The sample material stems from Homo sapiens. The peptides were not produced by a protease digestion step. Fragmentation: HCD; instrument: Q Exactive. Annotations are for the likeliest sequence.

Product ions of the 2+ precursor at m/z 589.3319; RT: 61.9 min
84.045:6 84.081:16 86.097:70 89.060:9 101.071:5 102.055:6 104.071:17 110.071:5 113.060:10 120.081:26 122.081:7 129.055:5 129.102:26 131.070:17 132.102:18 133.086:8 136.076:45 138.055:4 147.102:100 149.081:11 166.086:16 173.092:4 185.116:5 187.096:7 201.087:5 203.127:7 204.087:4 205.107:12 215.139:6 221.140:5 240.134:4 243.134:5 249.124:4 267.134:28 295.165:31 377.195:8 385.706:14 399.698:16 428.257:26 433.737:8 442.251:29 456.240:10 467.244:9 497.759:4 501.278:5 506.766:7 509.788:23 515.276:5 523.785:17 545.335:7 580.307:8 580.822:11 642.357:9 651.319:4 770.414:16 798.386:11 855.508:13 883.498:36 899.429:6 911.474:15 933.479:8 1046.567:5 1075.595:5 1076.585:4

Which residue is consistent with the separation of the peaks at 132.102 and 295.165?
For a gap of 163.063, the match is tyrosine (Y), with residue mass 163.063.

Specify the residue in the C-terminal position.
Leucine or isoleucine, L/I.

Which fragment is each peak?
84.045 -> E-H2O immonium; 84.081 -> K-NH3 immonium; 86.097 -> L/I immonium; 101.071 -> Q immonium; 102.055 -> E immonium; 132.102 -> y1; 136.076 -> Y immonium; 240.134 -> b2-H2O; 295.165 -> y2; 377.195 -> b6-NH3++; 385.706 -> b6++; 433.737 -> b7-NH3++; 442.251 -> b7++; 515.276 -> b8-NH3++; 523.785 -> b8++; 580.822 -> p-NH3++; 642.357 -> b5; 770.414 -> b6; 855.508 -> a7; 883.498 -> b7; 1046.567 -> b8

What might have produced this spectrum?
KERLDQIYL
Est. probability: 0.95

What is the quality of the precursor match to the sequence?
Calc. m/z 589.3324, error -0.9 ppm.

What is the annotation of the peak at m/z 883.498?
m/z 883.498 is assigned as b7, that is, the first 7 residues (KERLDQI), charge 1+.

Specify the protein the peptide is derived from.
E1A-binding protein p400 (EP400, Q96L91), residues 1747 to 1755.

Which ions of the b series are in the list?
b5, b6, b7 and b8.